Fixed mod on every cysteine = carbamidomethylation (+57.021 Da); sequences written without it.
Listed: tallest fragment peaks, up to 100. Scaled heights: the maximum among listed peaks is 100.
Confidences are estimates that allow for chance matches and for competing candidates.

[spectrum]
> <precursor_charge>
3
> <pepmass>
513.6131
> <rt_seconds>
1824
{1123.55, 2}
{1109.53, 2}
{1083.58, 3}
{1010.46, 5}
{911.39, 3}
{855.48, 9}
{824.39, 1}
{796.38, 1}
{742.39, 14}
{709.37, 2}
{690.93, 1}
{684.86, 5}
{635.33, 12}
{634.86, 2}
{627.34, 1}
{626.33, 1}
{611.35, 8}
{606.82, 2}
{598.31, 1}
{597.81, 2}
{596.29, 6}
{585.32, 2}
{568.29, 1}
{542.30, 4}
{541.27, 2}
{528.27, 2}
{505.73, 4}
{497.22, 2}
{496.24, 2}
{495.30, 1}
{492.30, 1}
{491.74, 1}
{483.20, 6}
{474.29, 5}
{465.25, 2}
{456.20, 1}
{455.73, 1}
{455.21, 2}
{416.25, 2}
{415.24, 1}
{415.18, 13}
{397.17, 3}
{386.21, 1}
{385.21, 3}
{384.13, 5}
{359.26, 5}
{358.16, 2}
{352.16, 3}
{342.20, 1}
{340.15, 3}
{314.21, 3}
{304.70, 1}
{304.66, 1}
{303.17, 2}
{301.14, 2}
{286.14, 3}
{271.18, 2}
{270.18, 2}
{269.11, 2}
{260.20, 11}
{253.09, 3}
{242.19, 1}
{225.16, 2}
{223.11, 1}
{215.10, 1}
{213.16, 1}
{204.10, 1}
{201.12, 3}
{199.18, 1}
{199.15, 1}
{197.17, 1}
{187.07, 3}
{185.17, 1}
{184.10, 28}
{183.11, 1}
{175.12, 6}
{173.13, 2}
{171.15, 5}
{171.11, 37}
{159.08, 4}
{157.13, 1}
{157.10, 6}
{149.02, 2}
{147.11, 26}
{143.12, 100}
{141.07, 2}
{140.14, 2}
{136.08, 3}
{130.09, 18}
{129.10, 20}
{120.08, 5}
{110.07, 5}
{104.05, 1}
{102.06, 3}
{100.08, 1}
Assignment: AVVGEK[Succinyl]IMHDVIK
Confidence: almost certain
Also possible: nothing close
Monoisotopic mass: 1537.8174 Da
Matched intensity: 75%
Bonds covered: 11 of 12
Source protein: Syntaxin-binding protein 1 (Stxbp1, O08599)
Protein positions: 8-20
Protein's organism: Mus musculus
Measured neutral mass: 1537.817 Da
Order not shown by the fragments: A1-V2
Interpreted peaks:
143.12  a2
171.11  b2
147.11  y1
129.10  y1-H2O
130.09  y1-NH3
742.39  y6
415.18  internal GEK[Succinyl]
635.33  y10^2
260.20  y2
855.48  y7
611.35  y5
483.20  internal MHDV
157.10  internal VG
359.26  y3
684.86  y11^2
474.29  y4
110.07  H immonium
171.15  internal VV-CO
384.13  internal MHD
542.30  y8^2
159.08  internal GE-CO
187.07  internal GE
253.09  internal HD
102.06  E immonium
314.21  internal K[Succinyl]I-CO
352.16  internal HDV
340.15  internal EK[Succinyl]-H2O
397.17  internal GEK[Succinyl]-H2O
385.21  internal VVGE
286.14  internal VGE
1083.58  y8
465.25  internal HDVI
270.18  b3
528.27  internal GEK[Succinyl]I
597.81  y9-H2O^2
269.11  internal MH
606.82  y9^2
358.16  internal EK[Succinyl]
185.17  internal VI-CO
242.19  a3
598.31  y9-NH3^2
213.16  internal VI
199.15  internal VV
104.05  M immonium
626.33  y10-H2O^2
215.10  internal DV
342.20  internal K[Succinyl]I

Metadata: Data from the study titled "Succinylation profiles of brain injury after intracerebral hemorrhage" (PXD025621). Species of origin: Mus musculus. The study asks how lysine succinylation of brain proteins changes after intracerebral hemorrhage in mice. Hemorrhage was induced by collagenase injection into the left striatum, with saline-injected sham controls. Brain tissue was taken 3 days later for label-free quantitative succinylproteomics, with three biological replicates per group. Recorded for this sample: strain: C57BL/6; material: brain tissue; treatment: sham (saline injection); time: 3 days after surgery; extract: succinyllysine-enriched peptides. Proteins were proteolysed with trypsin. Spectra from Q Exactive HF, fragmentation method HCD.